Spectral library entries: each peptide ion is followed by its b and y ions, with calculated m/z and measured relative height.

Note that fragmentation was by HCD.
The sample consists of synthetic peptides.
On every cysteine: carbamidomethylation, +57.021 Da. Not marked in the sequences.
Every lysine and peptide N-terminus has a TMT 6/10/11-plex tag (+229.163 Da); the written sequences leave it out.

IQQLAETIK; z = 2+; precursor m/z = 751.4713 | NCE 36
343.254	69	b1
376.276	100	y1
471.313	61	b2
489.360	29	y2
590.407	53	y3
599.371	70	b3
712.456	50	b4
719.450	35	y4
783.493	39	b5
790.487	79	y5
903.571	45	y6
912.535	48	b6
1013.583	39	b7
1031.630	28	y7
1126.667	22	b8
1159.688	49	y8

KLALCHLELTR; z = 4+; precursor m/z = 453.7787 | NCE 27
175.119	9	y1
276.167	4	y2
294.218	4	b1^2
316.192	8	y5^2
350.760	4	b2^2
384.722	14	y6^2
386.278	13	b3^2
389.251	26	y3
394.579	44	b6^3
432.274	20	b7^3
442.820	31	b4^2
464.737	2	y7^2
475.288	20	b8^3
512.983	2	b9^3
518.293	82	y4
521.279	1	y8^2
522.836	100	b5^2
546.665	2	b10^3
556.798	1	y9^2
591.365	44	b6^2
631.377	39	y5
768.436	4	y6
928.467	1	y7
1044.664	2	b5

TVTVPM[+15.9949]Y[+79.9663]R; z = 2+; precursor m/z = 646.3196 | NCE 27
175.119	19	y1
331.218	33	b1
418.149	4	y2
430.286	32	b2
531.334	27	b3
630.402	100	b4
662.237	64	y4
761.305	11	y5
862.353	18	y6
961.421	12	y7
1117.520	6	b7

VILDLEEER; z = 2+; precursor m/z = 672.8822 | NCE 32
175.119	50	y1
304.162	70	y2
329.239	50	b1
433.204	23	y3
442.323	28	b2
555.407	17	b3
562.247	4	y4
670.434	100	b4
675.331	88	y5
783.518	23	b5
790.358	12	y6
903.442	19	y7
912.560	35	b6
1016.526	41	y8
1041.603	39	b7
1170.646	18	b8